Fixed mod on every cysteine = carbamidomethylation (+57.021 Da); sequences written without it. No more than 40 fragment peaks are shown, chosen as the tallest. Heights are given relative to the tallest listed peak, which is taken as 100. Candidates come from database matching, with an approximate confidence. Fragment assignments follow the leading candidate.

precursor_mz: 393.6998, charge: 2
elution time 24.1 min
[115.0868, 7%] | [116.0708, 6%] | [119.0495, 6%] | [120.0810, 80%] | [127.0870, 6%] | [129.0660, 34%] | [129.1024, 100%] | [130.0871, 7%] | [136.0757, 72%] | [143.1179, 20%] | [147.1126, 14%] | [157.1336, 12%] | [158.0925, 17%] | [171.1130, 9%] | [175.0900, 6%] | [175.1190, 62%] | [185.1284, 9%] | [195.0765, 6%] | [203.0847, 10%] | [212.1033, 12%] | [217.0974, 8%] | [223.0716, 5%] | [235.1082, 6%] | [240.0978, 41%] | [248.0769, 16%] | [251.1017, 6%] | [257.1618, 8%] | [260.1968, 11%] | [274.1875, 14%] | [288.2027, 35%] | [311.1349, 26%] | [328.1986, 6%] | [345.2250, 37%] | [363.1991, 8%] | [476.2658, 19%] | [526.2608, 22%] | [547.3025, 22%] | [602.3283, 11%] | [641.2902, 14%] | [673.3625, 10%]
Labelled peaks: y1 +R 175.1190, y2 +V 274.1875, y3 +A 345.2250, y4 +M 476.2658, y5 +A 547.3025, b2 +(-17.03)-QQ 240.0978, b3 +A 311.1349, y1-NH3 158.0925, y2-NH3 257.1618, y3-NH3 328.1986, b2-NH3 223.0716, a2 212.1033
Likeliest peptide: (-17.03)-QQAMAVR (secure)
PTMs: cyclisation to pyroglutamate on the N-terminus
Formula: C32H55N11O10S
Error: -0.5 ppm
Explained intensity: 33%
Bonds covered: 5 of 6
Measured neutral mass: 785.385 Da

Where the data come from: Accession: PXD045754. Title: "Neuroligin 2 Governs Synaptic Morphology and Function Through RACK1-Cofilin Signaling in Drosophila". Species: Drosophila melanogaster. The sample: extract: affinity pull-down. Digested with trypsin. Measured on Q Exactive (HCD).